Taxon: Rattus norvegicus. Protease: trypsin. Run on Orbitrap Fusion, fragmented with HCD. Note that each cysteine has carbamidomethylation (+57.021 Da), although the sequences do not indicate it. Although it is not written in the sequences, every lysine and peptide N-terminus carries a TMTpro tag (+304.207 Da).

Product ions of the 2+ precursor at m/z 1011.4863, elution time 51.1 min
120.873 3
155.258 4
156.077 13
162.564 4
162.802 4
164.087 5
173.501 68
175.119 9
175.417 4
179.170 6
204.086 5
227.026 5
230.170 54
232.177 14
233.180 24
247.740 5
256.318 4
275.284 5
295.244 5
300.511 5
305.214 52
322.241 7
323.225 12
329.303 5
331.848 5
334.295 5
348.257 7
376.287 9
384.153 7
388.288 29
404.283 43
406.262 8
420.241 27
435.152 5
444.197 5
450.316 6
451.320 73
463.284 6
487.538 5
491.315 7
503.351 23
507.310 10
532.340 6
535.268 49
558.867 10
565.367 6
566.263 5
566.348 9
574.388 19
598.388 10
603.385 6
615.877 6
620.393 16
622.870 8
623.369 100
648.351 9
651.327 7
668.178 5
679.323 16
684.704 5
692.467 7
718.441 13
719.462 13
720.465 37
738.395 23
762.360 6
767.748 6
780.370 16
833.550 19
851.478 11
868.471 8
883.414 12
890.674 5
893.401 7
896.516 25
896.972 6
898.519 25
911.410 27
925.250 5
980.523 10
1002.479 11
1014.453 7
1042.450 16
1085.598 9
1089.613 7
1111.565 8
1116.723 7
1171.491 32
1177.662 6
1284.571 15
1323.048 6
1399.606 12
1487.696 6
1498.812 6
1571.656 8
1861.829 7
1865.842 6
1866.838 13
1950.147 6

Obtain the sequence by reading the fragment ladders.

The precursor is at m/z 1011.4863, its charge is 2+, and its neutral mass is 2020.958 Da.

y fragments, read from the C-terminus, starting with one water and one proton (19.018):
y1 451.320: +432.302 = K(+304.21)
y2 566.348: +115.028 = D
y3 623.369: +57.021 = G
y4 738.395: +115.026 = D
y5 851.478: +113.083 = L/I
y6 980.523: +129.045 = E
y7 1111.565: +131.042 = M
y(n) 1487.696: +376.131 = an unassigned stretch
Last y ion to MH+: 534.27 = a mass that would fit D + D, after taking off the terminal +304.21

From a start of one proton (1.007), the b ions read from the N-terminal end:
b1 420.241: +419.234 = D with the terminal +304.21
b2 535.268: +115.027 = D
b4 679.323: +144.055 = perhaps G + S (order unknown)
b5 780.370: +101.047 = T
b6 911.410: +131.040 = M
b7 1042.450: +131.040 = M
b8 1171.491: +129.041 = E
b9 1284.571: +113.080 = L/I
b10 1399.606: +115.035 = D
b12 1571.656: +172.050 = perhaps D + G (order unknown)
What remains between the final b ion and the whole peptide (MH+, less water)? 432.30 = K(+304.21)

Together the steps give DD<144.055>TMMELDGDK, with each open stretch written as its mass. Each L may be isoleucine.

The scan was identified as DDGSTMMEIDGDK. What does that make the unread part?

GS accounts for the 144.055 gap (calc. 144.053).
Total: 2020.958 Da calculated, 2020.958 Da from the precursor.

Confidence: very strong, 99%
Ions assigned: 305.214 (cleaved tag) | 420.241 (b1) | 451.320 (y1) | 535.268 (b2) | 566.348 (y2) | 623.369 (y3) | 651.327 (a4) | 679.323 (b4) | 738.395 (y4) | 762.360 (b5-H2O) | 780.370 (b5) | 851.478 (y5) | 883.414 (a6) | 893.401 (b6-H2O) | 911.410 (b6) | 980.523 (y6) | 1002.479 (prec-H2O++) | 1014.453 (a7) | 1042.450 (b7) | 1111.565 (y7) | 1171.491 (b8) | 1284.571 (b9) | 1399.606 (b10) | 1487.696 (y11) | 1571.656 (b12)